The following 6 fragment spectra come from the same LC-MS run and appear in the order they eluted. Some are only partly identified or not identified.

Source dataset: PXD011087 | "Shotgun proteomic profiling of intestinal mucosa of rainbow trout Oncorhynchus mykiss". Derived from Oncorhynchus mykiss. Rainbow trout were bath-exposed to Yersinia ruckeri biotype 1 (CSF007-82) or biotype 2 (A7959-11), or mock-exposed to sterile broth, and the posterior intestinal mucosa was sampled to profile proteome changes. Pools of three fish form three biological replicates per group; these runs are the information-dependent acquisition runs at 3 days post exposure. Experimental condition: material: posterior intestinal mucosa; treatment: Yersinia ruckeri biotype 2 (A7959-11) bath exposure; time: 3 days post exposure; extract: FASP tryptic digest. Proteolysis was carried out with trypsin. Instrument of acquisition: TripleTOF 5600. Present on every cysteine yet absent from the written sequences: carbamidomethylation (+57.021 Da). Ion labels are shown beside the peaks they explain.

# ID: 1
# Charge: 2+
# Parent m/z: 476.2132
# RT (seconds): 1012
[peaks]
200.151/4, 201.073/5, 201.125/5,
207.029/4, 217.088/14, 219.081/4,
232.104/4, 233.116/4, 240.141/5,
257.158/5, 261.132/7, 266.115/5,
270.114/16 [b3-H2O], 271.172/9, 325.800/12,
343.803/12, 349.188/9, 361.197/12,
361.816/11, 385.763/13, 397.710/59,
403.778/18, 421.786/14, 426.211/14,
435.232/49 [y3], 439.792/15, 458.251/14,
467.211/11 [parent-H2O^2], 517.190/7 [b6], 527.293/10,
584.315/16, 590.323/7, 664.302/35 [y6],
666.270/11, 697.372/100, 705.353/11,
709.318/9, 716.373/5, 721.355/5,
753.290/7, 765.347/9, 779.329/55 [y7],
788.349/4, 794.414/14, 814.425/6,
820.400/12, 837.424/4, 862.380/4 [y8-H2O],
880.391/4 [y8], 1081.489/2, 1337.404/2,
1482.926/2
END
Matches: {"ATDGGDPYR": "medium"}

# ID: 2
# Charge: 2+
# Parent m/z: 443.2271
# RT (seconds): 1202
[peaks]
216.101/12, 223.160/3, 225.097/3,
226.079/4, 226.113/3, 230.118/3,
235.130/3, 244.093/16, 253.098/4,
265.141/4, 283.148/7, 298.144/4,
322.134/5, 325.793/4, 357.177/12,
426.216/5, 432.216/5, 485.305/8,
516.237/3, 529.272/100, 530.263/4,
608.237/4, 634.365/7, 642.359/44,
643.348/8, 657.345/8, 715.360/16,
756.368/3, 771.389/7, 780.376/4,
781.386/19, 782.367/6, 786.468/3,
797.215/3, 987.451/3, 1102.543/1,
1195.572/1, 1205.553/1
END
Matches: no reliable match

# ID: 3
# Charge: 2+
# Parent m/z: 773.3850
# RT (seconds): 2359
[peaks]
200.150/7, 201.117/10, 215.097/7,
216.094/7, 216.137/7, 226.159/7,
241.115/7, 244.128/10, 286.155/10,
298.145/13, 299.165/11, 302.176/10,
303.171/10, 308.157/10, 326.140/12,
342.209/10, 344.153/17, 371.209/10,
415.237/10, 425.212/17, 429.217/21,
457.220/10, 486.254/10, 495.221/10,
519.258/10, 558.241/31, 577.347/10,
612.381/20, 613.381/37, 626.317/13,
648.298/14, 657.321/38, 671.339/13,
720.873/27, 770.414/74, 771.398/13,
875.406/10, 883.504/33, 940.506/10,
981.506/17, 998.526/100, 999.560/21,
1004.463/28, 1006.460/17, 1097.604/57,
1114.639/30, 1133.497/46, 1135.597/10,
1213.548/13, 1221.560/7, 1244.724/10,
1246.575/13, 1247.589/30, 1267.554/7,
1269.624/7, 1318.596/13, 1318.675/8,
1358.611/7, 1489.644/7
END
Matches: no reliable match

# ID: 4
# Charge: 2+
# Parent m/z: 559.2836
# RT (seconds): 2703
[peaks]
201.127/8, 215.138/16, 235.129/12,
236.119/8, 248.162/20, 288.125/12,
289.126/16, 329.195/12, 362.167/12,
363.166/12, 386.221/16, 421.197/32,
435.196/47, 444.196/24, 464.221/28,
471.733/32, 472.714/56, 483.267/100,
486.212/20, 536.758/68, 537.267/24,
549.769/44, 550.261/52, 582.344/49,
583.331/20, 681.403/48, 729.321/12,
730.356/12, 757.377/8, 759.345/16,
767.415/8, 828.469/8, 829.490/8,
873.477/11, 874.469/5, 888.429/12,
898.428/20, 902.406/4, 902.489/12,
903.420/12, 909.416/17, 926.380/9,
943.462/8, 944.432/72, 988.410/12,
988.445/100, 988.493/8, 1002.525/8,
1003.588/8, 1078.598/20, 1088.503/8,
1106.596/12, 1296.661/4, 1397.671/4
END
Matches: no confident match

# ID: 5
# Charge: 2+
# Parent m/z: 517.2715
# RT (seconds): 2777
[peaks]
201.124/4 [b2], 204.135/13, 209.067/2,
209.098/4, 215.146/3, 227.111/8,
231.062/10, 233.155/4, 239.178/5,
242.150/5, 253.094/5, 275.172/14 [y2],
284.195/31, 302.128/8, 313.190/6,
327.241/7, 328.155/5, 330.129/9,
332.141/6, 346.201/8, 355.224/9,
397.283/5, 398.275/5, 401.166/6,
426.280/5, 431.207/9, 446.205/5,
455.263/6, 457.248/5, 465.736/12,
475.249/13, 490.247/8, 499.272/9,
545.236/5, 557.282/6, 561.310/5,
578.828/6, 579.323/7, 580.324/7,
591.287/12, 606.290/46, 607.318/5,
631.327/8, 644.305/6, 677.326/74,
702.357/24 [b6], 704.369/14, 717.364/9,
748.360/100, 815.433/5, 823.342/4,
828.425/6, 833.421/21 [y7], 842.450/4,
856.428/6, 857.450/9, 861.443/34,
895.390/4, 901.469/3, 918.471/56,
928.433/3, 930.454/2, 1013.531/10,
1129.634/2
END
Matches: {"SIEVCIGQK": "low"}

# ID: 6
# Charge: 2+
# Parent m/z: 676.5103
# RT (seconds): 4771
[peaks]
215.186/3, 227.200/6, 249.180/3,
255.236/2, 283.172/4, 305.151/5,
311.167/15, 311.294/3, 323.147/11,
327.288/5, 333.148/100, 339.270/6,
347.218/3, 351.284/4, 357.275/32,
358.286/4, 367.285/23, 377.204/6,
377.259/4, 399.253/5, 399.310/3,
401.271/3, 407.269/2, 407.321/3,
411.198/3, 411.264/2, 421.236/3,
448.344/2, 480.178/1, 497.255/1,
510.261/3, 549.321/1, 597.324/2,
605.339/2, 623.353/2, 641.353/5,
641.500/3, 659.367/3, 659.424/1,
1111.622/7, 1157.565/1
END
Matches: unknown